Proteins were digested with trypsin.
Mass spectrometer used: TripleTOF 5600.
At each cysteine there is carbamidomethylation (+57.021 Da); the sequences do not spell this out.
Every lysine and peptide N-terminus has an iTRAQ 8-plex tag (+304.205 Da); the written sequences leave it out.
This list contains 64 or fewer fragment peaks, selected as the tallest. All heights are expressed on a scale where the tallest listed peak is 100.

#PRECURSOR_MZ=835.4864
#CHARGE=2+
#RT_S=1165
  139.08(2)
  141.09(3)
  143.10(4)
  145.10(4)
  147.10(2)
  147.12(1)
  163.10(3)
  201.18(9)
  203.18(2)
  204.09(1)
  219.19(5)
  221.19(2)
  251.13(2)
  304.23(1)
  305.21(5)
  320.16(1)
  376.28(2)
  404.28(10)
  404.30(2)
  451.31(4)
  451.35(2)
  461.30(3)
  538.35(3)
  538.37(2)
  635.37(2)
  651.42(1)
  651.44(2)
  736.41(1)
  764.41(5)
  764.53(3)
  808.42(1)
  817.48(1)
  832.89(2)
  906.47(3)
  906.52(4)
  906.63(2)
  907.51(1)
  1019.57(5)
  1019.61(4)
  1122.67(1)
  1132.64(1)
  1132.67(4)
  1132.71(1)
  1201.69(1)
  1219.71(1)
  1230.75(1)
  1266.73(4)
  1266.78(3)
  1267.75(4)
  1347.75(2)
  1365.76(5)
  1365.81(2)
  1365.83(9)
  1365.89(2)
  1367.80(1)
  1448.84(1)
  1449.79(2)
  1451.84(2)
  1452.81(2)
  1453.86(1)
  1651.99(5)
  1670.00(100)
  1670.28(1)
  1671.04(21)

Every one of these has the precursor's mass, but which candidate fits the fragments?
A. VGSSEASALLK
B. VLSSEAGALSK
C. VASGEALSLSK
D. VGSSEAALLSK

VGSSEAALLSK, listed as D. Count of matched b and y ions: 6 for A, 6 for B, 6 for C and 12 for D.

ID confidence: very strong
Explained peaks: 305.21 (cleaved tag), 376.28 (a1), 404.28 (b1), 461.30 (b2), 538.35 (y2), 635.37 (b4), 651.44 (y3), 764.41 (b5), 764.53 (y4), 906.47 (b7), 1019.57 (b8), 1122.67 (y8), 1132.64 (b9), 1201.69 (b10-H2O), 1266.73 (y10), 1670.00 (precursor)